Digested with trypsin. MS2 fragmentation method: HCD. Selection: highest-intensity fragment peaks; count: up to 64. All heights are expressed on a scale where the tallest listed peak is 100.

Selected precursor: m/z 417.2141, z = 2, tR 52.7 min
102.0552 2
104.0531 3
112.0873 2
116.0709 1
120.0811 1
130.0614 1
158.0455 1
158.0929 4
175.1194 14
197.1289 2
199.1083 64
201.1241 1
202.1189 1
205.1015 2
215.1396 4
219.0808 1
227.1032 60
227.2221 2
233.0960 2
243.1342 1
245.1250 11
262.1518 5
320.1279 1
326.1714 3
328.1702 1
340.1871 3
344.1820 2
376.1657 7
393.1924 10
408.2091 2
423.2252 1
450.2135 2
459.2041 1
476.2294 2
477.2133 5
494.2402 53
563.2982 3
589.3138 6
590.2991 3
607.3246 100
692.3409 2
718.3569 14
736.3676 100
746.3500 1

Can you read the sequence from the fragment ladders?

The precursor's neutral mass is 832.414 Da, given m/z 417.2141 and charge 2+.

The y ladder begins at 19.018 (water plus a proton) and is read from the C-terminus:
y1 175.1194: +156.1016 = R
y2 262.1518: +87.0324 = S
y3 393.1924: +131.0406 = M
y4 494.2402: +101.0478 = T
y5 607.3246: +113.0844 = L/I
y6 736.3676: +129.0430 = E
Step from the final y ion to the whole peptide (MH+): 97.05 = P

The b-ion series, read from the N-terminus, with a start of 1.007 (one proton):
b2 227.1032: +226.0959 = possibly E + P
b3 340.1871: +113.0839 = L/I

The match is PEITMSR (calculated mass 832.411 Da). Note that the steps do not separate L from I.

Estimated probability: 0.99
Labelled peaks: 102.0552 immonium E; 104.0531 immonium M; 112.0873 immonium R-NH3; 158.0929 y1-NH3; 175.1194 y1; 197.1289 internal IT-H2O; 199.1083 a2; 205.1015 internal TM-CO; 215.1396 internal IT; 219.0808 internal MS; 227.1032 b2; 233.0960 internal TM; 243.1342 internal EI; 245.1250 y2-NH3; 262.1518 y2; 320.1279 internal TMS; 326.1714 internal EIT-H2O; 340.1871 b3; 344.1820 internal EIT; 376.1657 y3-NH3; 393.1924 y3; 408.2091 parent-H2O(2+); 423.2252 b4-H2O; 476.2294 y4-H2O; 477.2133 y4-NH3; 494.2402 y4; 589.3138 y5-H2O; 590.2991 y5-NH3; 607.3246 y5; 718.3569 y6-H2O; 736.3676 y6